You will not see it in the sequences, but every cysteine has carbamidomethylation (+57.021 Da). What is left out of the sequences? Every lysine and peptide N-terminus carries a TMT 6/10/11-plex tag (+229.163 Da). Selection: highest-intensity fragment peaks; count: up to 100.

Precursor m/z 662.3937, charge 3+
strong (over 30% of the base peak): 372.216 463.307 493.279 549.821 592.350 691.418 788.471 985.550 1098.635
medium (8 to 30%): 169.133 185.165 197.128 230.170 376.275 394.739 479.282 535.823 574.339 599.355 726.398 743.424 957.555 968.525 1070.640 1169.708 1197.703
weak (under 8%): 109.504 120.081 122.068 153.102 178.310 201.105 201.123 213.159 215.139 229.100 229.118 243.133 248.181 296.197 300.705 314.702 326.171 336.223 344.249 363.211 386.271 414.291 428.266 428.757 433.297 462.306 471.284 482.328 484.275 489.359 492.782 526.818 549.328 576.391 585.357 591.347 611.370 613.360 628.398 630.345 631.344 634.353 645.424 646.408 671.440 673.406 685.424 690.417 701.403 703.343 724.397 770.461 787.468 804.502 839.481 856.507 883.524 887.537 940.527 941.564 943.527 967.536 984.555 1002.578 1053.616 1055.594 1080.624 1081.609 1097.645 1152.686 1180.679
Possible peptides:
1) RIEDLELVPVESK (confidence 0.99)
Mods: only the fixed ones
Precursor error: -0.9 ppm
Explained intensity: 85%
Bonds covered: 11 of 12
Species: Mus musculus
Measured neutral mass: 1984.159 Da
Peptide ends: one end was not made by the enzyme
Order taken from the database: I2-E3
Fragment ions:
169.133	internal VP-CO
185.165	internal LV-CO
197.128	internal VP
201.123	internal DL-CO
213.159	internal LV
215.139	internal IE-CO
229.118	internal DL
230.170	tag ion
243.133	internal IE
296.197	internal VPV
314.702	b3²⁺
326.171	internal PVE
363.211	b4-H2O²⁺
372.216	b4²⁺
376.275	y1
386.271	b1
394.739	y5²⁺
428.757	b5²⁺
463.307	y2
482.328	b2-NH3
484.275	b6-H2O²⁺
493.279	b6²⁺
549.821	b7²⁺
574.339	y3-H2O
592.350	y3
599.355	b8²⁺
611.370	b3-NH3
613.360	y9-NH3²⁺
628.398	b3
673.406	y4-H2O
691.418	y4
726.398	b4-NH3
743.424	b4
770.461	y5-H2O
788.471	y5
839.481	b5-NH3
856.507	b5
887.537	y6
957.555	a6
967.536	b6-H2O
968.525	b6-NH3
985.550	b6
1070.640	a7
1080.624	b7-H2O
1081.609	b7-NH3
1098.635	b7
1169.708	a8
1180.679	b8-NH3
1197.703	b8

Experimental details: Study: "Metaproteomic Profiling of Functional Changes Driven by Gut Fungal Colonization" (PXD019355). Organism: Mus musculus. Experimental condition: material: jejunal tissue. Peptides were generated by digestion with trypsin. Note that the data were acquired on Orbitrap Fusion Lumos with HCD fragmentation.